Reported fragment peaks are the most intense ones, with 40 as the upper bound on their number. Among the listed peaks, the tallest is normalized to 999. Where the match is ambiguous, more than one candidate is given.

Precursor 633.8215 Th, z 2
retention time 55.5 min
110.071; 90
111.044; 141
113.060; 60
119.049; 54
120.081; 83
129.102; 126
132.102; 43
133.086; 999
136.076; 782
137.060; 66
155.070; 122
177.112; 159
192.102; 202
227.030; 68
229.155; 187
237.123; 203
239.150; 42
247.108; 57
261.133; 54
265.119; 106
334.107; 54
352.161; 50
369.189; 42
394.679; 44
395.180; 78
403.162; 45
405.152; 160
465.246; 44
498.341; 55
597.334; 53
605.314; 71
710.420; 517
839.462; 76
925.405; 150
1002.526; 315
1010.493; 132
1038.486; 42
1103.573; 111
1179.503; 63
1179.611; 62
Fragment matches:
132.102,y1 +L
229.155,y2 +P
710.420,y6
839.462,y7 +E
1002.526,y8 +Y
1103.573,y9 +T
265.119,b2 +YT
925.405,b7
1038.486,b8 +L
247.108,b2-H2O
237.123,a2
1010.493,a8
369.189,int. PRD
136.076,immonium Y
Proposed sequence: YTYEPRDLPL
Match probability: 98%
Calculated mass: 1265.6292 Da; Explained intensity: 48%; Species: Homo sapiens; Neutral mass: 1265.628 Da

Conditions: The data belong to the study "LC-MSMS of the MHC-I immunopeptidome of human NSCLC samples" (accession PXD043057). The origin of the sample is Homo sapiens. Frozen tumor tissue homogenized in CHAPS lysis buffer; MHC I complexes immunoprecipitated with W6/32 antibody beads, acid-eluted, peptides desalted on C18 stage tips; label-free nanoLC-MS/MS (C18, positive mode) on Q Exactive HF or Orbitrap Exploris 480. Sample preparation did not include digestion with a protease.